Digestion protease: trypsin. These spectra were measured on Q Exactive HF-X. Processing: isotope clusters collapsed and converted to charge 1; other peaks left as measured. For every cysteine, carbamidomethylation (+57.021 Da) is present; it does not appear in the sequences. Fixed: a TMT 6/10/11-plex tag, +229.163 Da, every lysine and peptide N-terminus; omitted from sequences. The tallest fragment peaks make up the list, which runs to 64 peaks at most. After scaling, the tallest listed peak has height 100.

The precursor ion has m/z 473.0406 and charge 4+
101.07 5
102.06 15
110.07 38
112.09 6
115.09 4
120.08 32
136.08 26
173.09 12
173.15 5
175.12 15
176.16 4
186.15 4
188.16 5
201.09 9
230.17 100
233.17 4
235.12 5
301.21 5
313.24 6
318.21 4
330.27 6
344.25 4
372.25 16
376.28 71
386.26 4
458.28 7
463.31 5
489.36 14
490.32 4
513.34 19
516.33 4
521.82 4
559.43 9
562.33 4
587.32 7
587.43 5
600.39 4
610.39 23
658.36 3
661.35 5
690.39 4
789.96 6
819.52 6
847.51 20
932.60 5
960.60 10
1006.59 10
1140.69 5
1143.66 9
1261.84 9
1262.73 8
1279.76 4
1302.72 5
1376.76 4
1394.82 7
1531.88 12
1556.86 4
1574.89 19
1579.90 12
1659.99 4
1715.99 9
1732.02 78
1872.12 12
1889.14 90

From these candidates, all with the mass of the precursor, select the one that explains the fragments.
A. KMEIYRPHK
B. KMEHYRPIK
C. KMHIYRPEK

Candidate A.

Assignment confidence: high
What each peak is: imm(E) (102.06); imm(H) (110.07); imm(R-NH3) (112.09); imm(Y) (136.08); cleaved tag (230.17); y1 (376.28); y2 (513.34); y6(2+) (521.82); a1 (559.43); b5(2+) (562.33); b1 (587.43); y3 (610.39); a3 (819.52); b3 (847.51); a4 (932.60); b4 (960.60); b6-NH3 (1262.73); b6 (1279.76); y8 (1302.72); prec (1889.14)